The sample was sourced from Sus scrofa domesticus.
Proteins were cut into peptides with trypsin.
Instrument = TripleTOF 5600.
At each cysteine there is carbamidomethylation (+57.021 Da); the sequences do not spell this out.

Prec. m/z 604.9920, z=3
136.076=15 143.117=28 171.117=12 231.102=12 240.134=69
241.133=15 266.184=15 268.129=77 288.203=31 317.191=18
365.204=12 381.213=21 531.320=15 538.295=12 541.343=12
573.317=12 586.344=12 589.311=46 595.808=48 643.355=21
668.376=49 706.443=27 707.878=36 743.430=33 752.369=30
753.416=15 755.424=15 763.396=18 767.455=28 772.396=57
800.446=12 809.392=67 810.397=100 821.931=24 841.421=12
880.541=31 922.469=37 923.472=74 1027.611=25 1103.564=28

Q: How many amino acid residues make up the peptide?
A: Its length is 17 residues.

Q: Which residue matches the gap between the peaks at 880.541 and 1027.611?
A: The spacing comes out at 147.070. That corresponds to phenylalanine (F), residue mass 147.068.

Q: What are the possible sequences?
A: GLVEENGSFLVHTLAAR 0.99

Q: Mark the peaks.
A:
m/z 143.117: a2
m/z 317.191: y3
m/z 381.213: b4-H2O
m/z 531.320: y5
m/z 586.344: y11++
m/z 643.355: y12++
m/z 668.376: y6
m/z 707.878: y13++
m/z 763.396: y14-H2O++
m/z 767.455: y7
m/z 772.396: y14++
m/z 821.931: y15++
m/z 880.541: y8
m/z 1027.611: y9